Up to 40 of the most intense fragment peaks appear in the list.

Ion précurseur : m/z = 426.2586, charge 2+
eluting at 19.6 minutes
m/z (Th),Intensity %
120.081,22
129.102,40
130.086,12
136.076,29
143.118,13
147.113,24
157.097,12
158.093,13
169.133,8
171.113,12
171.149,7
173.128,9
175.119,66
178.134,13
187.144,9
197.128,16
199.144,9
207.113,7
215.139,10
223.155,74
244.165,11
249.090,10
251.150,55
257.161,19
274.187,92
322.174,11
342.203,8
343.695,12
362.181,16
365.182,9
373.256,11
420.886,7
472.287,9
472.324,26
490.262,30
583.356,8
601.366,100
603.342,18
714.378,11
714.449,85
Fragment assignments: 175.119 y1, 274.187 y2, 373.256 y3, 472.324 y4, 601.366 y5, 714.449 y6, 251.150 b2, 158.093 y1-NH3, 257.161 y2-NH3, 583.356 y5-H2O, 362.181 b3-H2O, 223.155 a2, 171.149 int(VV-CO), 199.144 int(VV), 342.203 int(LEV)
Assignment: HLEVVVR (99%)
PTMs: none | Cleavages seen: 6 of 6 | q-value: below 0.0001 | Measured neutral mass: 850.503 Da | Residues whose order the peaks leave open: none

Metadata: Recorded for this sample: organism: human gut microbiota; material: fecal microbes (stool). Protein cleavage by trypsin. Spectra were acquired by HCD fragmentation; the instrument was Orbitrap Fusion.